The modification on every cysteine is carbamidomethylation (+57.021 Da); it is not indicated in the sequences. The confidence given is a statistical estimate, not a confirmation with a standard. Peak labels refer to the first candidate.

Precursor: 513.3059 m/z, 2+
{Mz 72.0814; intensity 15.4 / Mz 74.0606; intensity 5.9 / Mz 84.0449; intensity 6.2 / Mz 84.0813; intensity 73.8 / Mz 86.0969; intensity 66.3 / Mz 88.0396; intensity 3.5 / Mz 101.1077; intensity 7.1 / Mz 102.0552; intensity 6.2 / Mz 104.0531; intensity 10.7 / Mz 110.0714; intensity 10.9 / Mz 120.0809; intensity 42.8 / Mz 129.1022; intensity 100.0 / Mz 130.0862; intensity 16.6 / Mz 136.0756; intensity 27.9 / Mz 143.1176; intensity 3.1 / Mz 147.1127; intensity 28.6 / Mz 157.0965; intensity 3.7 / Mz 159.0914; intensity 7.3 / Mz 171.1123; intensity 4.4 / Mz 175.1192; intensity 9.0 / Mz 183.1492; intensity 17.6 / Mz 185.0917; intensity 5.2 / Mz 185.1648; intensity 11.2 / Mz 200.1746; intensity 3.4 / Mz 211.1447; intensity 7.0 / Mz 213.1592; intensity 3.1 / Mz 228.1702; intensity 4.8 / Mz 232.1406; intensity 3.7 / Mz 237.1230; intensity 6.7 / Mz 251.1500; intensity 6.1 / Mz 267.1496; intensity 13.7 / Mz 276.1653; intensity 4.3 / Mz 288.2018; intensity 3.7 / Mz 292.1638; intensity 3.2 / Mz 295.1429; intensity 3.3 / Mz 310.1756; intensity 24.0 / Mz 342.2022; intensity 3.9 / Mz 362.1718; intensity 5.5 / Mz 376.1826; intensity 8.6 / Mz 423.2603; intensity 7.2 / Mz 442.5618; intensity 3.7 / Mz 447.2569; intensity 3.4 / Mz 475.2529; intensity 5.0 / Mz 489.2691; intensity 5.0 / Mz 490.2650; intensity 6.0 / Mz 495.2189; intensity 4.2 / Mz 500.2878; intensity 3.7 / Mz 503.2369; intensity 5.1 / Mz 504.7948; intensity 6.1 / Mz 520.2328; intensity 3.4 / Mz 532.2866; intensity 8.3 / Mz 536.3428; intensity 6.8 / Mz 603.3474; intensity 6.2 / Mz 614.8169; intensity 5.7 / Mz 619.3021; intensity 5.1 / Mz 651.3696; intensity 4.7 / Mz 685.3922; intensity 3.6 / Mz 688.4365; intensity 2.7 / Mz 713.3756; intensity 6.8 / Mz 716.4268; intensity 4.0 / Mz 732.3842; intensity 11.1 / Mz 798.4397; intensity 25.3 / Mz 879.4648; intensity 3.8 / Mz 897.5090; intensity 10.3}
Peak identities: y1 +K = 147.1127, y2 +Y = 310.1756, y3 +L = 423.2603, y4 +L = 536.3428, y5 +D = 651.3696, y6 +F = 798.4397, y7 +V = 897.5090, b2 +KV = 228.1702, b4 +FD = 490.2650, b5 +L = 603.3474, b6 +L = 716.4268, y1-H2O = 129.1022, y1-NH3 = 130.0862, y2-H2O = 292.1638, b2-NH3 = 211.1447, b4-NH3²⁺ = 237.1230, a1 = 101.1077, a2 = 200.1746, a6 = 688.4365, prec-NH3²⁺ = 504.7948, internal DLL = 342.2022, internal VFD = 362.1718, internal VFDL = 475.2529, internal FDLL = 489.2691, immonium V = 72.0814, immonium K-NH3 = 84.0813, immonium L/I = 86.0969, immonium D = 88.0396, immonium F = 120.0809, immonium Y = 136.0756
First choice: KVFDLLYK - very strong
PTMs: none | Calculated mass: 1024.5957 Da | Matched intensity: 71% | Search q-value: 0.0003 | Order taken from the database: none

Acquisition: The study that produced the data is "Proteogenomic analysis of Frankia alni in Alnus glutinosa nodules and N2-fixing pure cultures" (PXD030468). The sample: organism: Frankia alni; strain: ACN14a. The digesting enzyme was trypsin. Source instrument: Q Exactive HF.